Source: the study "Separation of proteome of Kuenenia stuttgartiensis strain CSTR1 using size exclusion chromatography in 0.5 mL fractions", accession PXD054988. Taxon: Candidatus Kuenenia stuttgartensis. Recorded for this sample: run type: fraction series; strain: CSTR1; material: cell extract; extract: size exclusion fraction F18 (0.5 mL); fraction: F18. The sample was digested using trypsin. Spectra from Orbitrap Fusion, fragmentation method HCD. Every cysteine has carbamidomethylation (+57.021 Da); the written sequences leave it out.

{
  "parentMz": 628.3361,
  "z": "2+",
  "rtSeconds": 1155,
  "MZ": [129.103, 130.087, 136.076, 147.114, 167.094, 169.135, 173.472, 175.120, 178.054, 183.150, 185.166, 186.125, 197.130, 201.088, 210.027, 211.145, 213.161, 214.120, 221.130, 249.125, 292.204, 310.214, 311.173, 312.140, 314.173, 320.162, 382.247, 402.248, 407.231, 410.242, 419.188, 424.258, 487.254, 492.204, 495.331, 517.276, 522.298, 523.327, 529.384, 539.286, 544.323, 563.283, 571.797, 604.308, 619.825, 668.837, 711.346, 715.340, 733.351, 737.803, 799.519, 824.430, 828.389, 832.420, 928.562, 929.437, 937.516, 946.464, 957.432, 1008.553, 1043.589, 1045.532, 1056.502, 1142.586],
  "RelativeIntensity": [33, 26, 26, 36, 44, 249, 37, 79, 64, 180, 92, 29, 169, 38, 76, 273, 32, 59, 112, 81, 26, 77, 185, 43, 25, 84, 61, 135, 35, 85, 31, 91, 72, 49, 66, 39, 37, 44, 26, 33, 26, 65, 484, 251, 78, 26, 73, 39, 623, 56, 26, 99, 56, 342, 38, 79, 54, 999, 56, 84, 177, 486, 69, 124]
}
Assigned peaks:
175.120  y1
402.248  y3
517.276  y4
604.308  y5
733.351  y6
832.420  y7
946.464  y8
1045.532  y9
1142.586  y10
571.797  y10²⁺
211.145  b2
310.214  b3
424.258  b4
523.327  b5
715.340  y6-H2O
929.437  y8-NH3
563.283  y10-NH3²⁺
292.204  b3-H2O
407.231  b4-NH3
183.150  a2
495.331  a5
619.825  precursor-NH3²⁺
169.135  int(PV-CO)
186.125  int(VN-CO)
197.130  int(PV)
214.120  int(VN)
311.173  int(PVN)
410.242  int(PVNV)
539.286  int(PVNVE)
Sequence: LPVNVESDQVR (very high, 99%)
PTMs: none
Formula: C53H90N16O19
Matched intensity: 73%
Bond coverage: 9 of 10
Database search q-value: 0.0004
Observed mass: 1254.658 Da
Probable co-eluting peptide: TFAIISHPDAGK (2+), giving y1 147.114, b2 249.125, b3 320.162, y5 487.254, y7 711.346, y8 824.430, y9 937.516, y10 1008.553